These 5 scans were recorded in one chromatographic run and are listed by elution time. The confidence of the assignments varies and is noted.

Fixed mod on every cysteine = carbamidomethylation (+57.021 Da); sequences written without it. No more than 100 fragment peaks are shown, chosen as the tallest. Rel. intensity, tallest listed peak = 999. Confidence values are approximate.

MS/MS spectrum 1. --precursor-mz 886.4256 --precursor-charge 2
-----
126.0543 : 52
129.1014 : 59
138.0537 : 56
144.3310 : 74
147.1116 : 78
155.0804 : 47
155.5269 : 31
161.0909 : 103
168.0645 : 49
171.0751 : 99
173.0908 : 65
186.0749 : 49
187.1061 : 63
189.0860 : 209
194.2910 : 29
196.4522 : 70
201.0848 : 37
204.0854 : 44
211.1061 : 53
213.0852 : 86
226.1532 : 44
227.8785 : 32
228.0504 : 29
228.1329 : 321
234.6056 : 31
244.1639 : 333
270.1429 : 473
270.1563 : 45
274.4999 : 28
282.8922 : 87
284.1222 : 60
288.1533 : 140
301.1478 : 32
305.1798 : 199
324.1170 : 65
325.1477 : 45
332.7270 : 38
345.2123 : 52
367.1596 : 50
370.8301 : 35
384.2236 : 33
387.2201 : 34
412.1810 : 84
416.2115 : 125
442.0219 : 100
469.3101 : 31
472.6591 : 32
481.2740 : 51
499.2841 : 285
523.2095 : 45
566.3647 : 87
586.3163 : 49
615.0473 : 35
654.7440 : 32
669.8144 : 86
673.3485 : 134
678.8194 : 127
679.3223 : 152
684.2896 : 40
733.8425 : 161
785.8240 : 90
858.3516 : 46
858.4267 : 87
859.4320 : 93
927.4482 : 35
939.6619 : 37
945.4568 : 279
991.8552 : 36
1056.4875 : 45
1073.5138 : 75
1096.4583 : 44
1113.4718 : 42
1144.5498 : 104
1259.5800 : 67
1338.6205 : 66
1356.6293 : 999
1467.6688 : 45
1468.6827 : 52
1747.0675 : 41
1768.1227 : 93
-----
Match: TSVQPDAQSGQSSPGTPK [confident]
Precursor mass error: -1.0 ppm | Protein: Microtubule-associated protein (mapt, A0A671Y9W4) | Residues the ladder does not order: T1-S2, G10-Q11, P14-G15
Explained peaks: 1356.6293 y14, 270.1429 b3-H2O, 244.1639 y2, 228.1329 VQ internal, 499.2841 y5, 945.4568 y10, 189.0860 b2, 733.8425 y15-H2O²⁺, 679.3223 y14²⁺ isotope, 288.1533 b3, 673.3485 y7, 678.8194 y14²⁺, 416.2115 b4, 1144.5498 y12, 161.0909 a2, 171.0751 b2-H2O, 859.4320 y9 isotope, 858.4267 y9, 213.0852 PD internal, 669.8144 y14-H2O²⁺, 412.1810 QPDA internal, 147.1116 y1, 1073.5138 y11, 1259.5800 y13, 1338.6205 y14-H2O, 187.1061 SV internal, 284.1222 PDA internal, 129.1014 y1-H2O, 1468.6827 y15-NH3 isotope, 345.2123 y3, 481.2740 y5-H2O, 586.3163 y6, 155.0804 PG internal, 1467.6688 y15-NH3, 1056.4875 y11-NH3, 226.1532 y2-H2O, 927.4482 y10-H2O, 384.2236 y4-H2O

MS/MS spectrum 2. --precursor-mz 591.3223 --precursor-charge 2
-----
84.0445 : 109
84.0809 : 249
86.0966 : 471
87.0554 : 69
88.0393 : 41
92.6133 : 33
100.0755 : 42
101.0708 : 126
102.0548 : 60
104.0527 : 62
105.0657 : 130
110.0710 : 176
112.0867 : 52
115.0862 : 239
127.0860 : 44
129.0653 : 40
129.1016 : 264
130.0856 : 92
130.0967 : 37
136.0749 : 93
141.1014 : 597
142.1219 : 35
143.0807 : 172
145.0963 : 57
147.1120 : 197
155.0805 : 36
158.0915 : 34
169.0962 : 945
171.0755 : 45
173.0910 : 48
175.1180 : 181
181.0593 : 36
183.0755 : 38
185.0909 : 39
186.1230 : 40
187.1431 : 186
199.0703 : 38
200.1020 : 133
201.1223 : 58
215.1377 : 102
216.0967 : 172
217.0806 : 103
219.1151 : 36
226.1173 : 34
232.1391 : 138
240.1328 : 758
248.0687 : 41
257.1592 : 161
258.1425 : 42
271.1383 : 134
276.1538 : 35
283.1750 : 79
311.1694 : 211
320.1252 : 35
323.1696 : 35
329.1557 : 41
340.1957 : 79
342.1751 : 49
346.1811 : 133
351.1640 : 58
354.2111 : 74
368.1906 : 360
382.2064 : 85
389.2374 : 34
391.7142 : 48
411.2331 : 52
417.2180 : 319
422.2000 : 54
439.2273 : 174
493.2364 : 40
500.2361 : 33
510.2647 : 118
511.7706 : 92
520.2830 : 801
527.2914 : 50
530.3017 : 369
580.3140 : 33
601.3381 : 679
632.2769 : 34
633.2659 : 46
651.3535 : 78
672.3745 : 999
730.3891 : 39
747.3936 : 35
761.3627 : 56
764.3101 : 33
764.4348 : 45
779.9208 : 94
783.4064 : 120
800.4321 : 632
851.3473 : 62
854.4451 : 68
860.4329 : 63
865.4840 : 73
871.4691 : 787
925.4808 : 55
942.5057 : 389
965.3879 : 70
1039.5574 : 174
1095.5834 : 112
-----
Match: TLMALSIYGGR [possible]
Explained peaks: 86.0966 immonium L/I, 530.3017 b5, 417.2180 b4, 187.1431 a2, 175.1180 y1, 232.1391 y2, 346.1811 b3, 215.1377 b2, 136.0749 immonium Y, 104.0527 immonium M, 112.0867 immonium R-NH3, 158.0915 y1-NH3

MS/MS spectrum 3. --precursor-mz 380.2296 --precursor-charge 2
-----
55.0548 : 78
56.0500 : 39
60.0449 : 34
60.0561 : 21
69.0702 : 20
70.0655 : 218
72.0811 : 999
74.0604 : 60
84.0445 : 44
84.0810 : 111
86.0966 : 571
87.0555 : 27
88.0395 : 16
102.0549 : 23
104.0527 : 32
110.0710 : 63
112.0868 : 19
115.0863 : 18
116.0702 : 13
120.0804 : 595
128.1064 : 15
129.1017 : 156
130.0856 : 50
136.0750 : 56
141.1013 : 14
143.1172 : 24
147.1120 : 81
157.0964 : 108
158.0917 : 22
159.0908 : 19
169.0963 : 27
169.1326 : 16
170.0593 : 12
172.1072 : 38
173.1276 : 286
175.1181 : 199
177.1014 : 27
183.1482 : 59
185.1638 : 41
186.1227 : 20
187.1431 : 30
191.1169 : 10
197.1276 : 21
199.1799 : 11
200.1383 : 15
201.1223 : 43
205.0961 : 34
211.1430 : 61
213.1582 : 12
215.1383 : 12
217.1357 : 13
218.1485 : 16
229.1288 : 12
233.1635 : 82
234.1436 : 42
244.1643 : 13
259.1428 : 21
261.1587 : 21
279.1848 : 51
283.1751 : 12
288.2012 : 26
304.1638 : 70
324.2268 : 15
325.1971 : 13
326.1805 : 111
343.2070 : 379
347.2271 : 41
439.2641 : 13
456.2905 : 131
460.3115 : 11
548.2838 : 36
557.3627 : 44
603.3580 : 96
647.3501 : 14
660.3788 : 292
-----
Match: VGFLPAR [confident]
Precursor mass error: +1.0 ppm | Protein: Acylamino-acid-releasing enzyme (apeh, A0A671UZN5) | Residues the ladder does not order: P5-A6
Explained peaks: 72.0811 immonium V, 120.0804 immonium F, 86.0966 immonium L/I, 343.2070 y3, 660.3788 y6, 70.0655 immonium P, 175.1181 y1, 129.1017 a2, 456.2905 y4, 326.1805 y3-NH3, 157.0964 b2, 603.3580 y5, 233.1635 FL-CO internal, 304.1638 b3, 211.1430 LP internal, 183.1482 LP-CO internal, 205.0961 GF internal, 169.0963 PA internal, 177.1014 GF-CO internal, 158.0917 y1-NH3, 261.1587 FL internal, 112.0868 immonium R-NH3, 141.1013 PA-CO internal, 325.1971 y3-H2O, 439.2641 y4-NH3, 229.1288 y2-NH3

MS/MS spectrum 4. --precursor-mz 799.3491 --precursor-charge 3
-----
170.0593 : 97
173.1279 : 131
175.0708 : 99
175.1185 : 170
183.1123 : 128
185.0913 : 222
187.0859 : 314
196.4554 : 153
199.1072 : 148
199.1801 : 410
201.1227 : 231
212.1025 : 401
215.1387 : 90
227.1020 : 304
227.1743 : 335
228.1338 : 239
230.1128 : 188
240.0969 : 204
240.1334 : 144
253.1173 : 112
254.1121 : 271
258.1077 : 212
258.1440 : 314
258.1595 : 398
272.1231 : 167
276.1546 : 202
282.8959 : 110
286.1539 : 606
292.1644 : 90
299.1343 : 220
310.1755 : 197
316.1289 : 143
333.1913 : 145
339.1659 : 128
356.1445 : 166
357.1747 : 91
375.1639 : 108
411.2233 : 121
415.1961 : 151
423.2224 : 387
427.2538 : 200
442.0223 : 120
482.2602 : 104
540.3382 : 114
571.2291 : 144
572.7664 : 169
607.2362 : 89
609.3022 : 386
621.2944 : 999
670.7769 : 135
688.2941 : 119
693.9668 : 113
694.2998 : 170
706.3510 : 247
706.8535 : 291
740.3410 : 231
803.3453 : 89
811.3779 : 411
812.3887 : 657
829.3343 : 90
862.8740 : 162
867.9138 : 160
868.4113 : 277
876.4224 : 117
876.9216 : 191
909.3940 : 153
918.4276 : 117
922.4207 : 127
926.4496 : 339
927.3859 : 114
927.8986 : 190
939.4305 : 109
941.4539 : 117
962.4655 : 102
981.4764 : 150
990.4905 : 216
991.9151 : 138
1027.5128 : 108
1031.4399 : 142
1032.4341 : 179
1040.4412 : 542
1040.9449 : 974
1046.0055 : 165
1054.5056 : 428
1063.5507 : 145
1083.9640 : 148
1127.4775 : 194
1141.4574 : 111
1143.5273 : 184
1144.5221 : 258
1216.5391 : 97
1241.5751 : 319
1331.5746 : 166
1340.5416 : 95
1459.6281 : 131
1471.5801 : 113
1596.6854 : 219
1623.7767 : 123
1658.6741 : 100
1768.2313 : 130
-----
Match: AASSPEEGAHQDNYQAMWFEK [confident]
Precursor mass error: +3.3 ppm | Protein: Oxysterol-binding protein (OSBP, A0A671YCF2) | Residues the ladder does not order: G8-A9, N13-Y14, E20-K21
Explained peaks: 1040.9449 y17²⁺ isotope, 1040.4412 y17²⁺, 811.3779 y6, 212.1025 b3-H2O, 423.2224 y3, 609.3022 y4, 258.1440 y2-H2O, 254.1121 SSP-H2O internal, 740.3410 y5, 299.1343 b4-H2O, 1596.6854 y12, 258.1077 EGA internal, 240.0969 EGA-H2O internal, 276.1546 y2, 1127.4775 y19²⁺, 230.1128 b3, 272.1231 SSP internal, 356.1445 PEE internal, 1331.5746 y10, 862.8740 y14²⁺, 1083.9640 y18²⁺, 1031.4399 y17-H2O²⁺, 991.9151 y16²⁺, 1459.6281 y11, 922.4207 y7-NH3, 927.3859 y15²⁺, 939.4305 y7, 1216.5391 y9
Further peaks fit a co-eluting peptide: VWEQVQPDLRTDGQCVATYK/3 at m/z 798.39, with 286.1539 b2, 310.1755 y2, 411.2233 y3, 415.1961 b3, 482.2602 y4, 1623.7767 y14

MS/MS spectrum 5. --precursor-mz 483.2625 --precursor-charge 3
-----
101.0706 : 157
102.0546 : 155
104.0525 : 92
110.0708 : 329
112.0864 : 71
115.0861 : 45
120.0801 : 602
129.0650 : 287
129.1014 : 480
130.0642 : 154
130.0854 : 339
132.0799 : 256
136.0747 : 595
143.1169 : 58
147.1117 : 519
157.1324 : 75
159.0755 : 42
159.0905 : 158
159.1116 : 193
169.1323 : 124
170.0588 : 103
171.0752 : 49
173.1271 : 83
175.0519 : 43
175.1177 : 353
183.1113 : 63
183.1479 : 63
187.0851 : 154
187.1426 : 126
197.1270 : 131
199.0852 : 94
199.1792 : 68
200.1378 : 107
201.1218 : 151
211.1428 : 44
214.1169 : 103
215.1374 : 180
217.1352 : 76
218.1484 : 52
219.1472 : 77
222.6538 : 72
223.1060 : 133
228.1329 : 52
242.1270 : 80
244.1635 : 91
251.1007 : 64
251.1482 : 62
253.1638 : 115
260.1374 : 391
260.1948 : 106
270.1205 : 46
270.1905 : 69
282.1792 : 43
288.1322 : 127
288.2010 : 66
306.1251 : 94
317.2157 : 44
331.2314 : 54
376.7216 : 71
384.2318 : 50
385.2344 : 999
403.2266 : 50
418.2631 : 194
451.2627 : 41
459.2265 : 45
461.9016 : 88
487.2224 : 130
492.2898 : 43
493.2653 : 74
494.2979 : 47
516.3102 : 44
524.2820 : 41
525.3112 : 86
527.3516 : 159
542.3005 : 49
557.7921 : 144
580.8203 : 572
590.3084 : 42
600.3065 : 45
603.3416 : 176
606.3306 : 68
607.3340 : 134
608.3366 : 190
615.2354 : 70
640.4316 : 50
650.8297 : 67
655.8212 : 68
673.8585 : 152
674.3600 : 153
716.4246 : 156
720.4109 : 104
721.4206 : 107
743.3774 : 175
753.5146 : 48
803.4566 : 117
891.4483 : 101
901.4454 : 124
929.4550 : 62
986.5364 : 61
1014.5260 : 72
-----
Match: TWIRPGGFDTGLK [confident]
Precursor mass error: +2.6 ppm | Protein: Probable cysteine--tRNA ligase, mitochondrial (cars2, A0A671U8D0) | Residues the ladder does not order: P5-D9
Explained peaks: 120.0801 immonium F, 580.8203 y11²⁺, 147.1117 y1, 129.1014 y1-H2O, 260.1374 a2, 130.0854 y1-NH3, 418.2631 y4, 159.1116 y3²⁺, 159.0905 immonium W, 674.3600 y12²⁺ isotope, 673.8585 y12²⁺, 201.1218 y4-NH3²⁺, 288.1322 b2, 260.1948 y2, 891.4483 y9, 112.0864 immonium R-NH3, 270.1205 b2-H2O, 317.2157 y3, 524.2820 y10²⁺

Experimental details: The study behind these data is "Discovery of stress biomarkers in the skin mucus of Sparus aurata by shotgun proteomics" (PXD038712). The specimen is from Sparus aurata. Conditions of this sample: material: skin mucus; treatment: hypoxia. Proteolysis: trypsin. Measured on Q Exactive.